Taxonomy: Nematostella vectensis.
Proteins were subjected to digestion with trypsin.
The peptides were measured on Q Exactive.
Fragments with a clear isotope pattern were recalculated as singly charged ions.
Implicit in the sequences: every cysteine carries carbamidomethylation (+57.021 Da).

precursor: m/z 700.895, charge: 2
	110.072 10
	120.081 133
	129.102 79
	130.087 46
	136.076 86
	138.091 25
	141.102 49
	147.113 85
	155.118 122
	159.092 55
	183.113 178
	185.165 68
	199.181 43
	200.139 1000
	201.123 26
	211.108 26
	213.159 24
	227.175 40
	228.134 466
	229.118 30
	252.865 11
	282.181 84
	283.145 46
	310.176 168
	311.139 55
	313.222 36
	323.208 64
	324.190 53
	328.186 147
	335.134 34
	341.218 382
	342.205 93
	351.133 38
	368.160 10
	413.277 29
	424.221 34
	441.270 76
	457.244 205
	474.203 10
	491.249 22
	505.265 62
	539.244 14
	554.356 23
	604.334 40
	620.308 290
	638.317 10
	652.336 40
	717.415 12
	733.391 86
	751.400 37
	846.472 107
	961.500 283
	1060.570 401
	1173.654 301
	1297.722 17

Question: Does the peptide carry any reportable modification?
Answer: No, none.

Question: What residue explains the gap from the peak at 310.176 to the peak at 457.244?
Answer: A gap of 147.068 fits phenylalanine (F), residue mass 147.068.

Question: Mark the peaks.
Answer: 200.139 a2, 228.134 b2, 1060.570 y8, 341.218 b3, 1173.654 y9, 620.308 y4, 961.500 y7, 457.244 y3, 310.176 y2, 328.186 int(LVD), 120.081 Imm-F, 846.472 y6, 342.205 int(DLI), 136.076 Imm-Y, 733.391 y5, 147.113 y1, 129.102 y1-H2O, 441.270 int(LLVD), 185.165 int(LV-CO), 323.208 b3-H2O, 505.265 int(DLIY), 311.139 int(YF), 324.190 b3-NH3, 283.145 int(YF-CO), 130.087 y1-NH3, 199.181 int(LL-CO), 227.175 int(LL), 313.222 a3, 424.221 int(IYF), 229.118 int(DL), 211.108 b2-NH3, 201.123 int(DL-CO), 213.159 int(LV), 474.203 int(YFY)

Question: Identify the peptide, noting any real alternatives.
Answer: NLLVDLIYFYK (very strong, 99%)

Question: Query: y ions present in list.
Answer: y1, y2, y3, y4, y5, y6, y7, y8 and y9.

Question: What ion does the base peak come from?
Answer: The signal at m/z 200.139 is annotated a2: the first 2 residues (NL), charge 1+, minus CO.

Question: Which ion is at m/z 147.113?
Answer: That's y1 at m/z 147.113, in other words the last residue (K), charge 1+.

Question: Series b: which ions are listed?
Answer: b2 and b3.